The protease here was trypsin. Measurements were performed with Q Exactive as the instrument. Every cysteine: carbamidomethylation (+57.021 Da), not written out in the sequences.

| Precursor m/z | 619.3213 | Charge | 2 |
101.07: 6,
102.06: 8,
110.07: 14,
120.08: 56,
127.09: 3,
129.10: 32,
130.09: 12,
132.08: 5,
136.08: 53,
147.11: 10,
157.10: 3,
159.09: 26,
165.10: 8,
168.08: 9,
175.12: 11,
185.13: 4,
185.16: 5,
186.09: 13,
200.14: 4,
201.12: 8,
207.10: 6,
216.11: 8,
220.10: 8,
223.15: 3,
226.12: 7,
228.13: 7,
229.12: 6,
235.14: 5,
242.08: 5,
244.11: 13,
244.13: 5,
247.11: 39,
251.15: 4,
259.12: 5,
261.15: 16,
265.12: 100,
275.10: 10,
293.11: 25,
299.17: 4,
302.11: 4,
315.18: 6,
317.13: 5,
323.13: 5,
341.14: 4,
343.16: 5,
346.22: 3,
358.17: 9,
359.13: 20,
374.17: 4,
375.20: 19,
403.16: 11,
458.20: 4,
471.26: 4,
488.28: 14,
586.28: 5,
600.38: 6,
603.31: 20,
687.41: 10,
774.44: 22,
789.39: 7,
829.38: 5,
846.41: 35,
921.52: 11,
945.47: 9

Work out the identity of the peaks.
y1 at 175.12; y6 at 600.38; y7 at 687.41; y8 at 774.44; y9 at 921.52; b2 at 186.09; b3 at 317.13; b2-H2O at 168.08; a1 at 101.07; imm. F at 120.08

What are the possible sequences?
1. QGMFSSGGIVVR (prob. 99%)
Looks chimeric with: EYVGWDLNNK [z=2] - y1 at 147.11; y2 at 261.15; b2 at 293.11; y3 at 375.20; y4 at 488.28; y5 at 603.31; y6 at 789.39; y7 at 846.41; y8 at 945.47